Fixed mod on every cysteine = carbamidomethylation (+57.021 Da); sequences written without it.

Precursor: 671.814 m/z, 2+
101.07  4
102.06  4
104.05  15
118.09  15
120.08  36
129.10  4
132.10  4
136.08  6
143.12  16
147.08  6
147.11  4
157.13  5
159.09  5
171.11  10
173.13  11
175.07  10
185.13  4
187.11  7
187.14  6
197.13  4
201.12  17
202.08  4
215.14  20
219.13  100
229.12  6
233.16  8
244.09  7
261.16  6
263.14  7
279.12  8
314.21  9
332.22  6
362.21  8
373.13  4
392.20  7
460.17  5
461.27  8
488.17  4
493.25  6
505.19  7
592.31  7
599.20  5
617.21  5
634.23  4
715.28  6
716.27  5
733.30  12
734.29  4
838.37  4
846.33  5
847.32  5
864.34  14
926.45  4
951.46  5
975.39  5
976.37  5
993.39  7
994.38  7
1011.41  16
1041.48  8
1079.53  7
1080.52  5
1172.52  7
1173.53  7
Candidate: SSSNEEVMFLTV
Probability correct: 0.99
Other possibilities: nothing close
Calculated mass: 1341.6122 Da
Backbone bonds with an ion: 8 of 11
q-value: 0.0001
From protein: Alpha-2-macroglobulin (A2M, P01023)
Observed mass: 1341.613 Da
Specificity: one end was not made by the enzyme
Ions assigned:
101.07  4 "?"
102.06  4 "immonium E"
104.05  15 "immonium M"
118.09  15 "y1"
120.08  36 "immonium F"
129.10  4 "?"
132.10  4 "?"
136.08  6 "?"
143.12  16 "?"
147.08  6 "a2"
147.11  4 "?"
157.13  5 "?"
159.09  5 "?"
171.11  10 "?"
173.13  11 "?"
175.07  10 "b2"
185.13  4 "?"
187.11  7 "?"
187.14  6 "int. LT-CO"
197.13  4 "int. LT-H2O"
201.12  17 "y2-H2O"
202.08  4 "int. SN"
215.14  20 "int. LT"
219.13  100 "y2"
229.12  6 "int. EV"
233.16  8 "int. FL-CO"
244.09  7 "b3-H2O"
261.16  6 "int. FL"
263.14  7 "?"
279.12  8 "int. MF"
314.21  9 "y3-H2O"
332.22  6 "y3"
362.21  8 "int. FLT"
373.13  4 "int. NEE"
392.20  7 "int. MFL"
460.17  5 "int. SNEE"
461.27  8 "y4-H2O"
488.17  4 "b5-NH3"
493.25  6 "int. MFLT"
505.19  7 "b5"
592.31  7 "y5-H2O"
599.20  5 "?"
617.21  5 "b6-NH3"
634.23  4 "b6"
715.28  6 "b7-H2O"
716.27  5 "b7-NH3"
733.30  12 "b7"
734.29  4 "?"
838.37  4 "?"
846.33  5 "b8-H2O"
847.32  5 "b8-NH3"
864.34  14 "b8"
926.45  4 "?"
951.46  5 "?"
975.39  5 "?"
976.37  5 "?"
993.39  7 "b9-H2O"
994.38  7 "b9-NH3"
1011.41  16 "b9"
1041.48  8 "?"
1079.53  7 "?"
1080.52  5 "?"
1172.52  7 "?"
1173.53  7 "?"

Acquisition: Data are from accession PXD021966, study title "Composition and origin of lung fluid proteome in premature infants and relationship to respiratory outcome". The sample was obtained from Homo sapiens. Proteins were proteolysed with trypsin. Fragmentation: HCD; instrument: Q Exactive.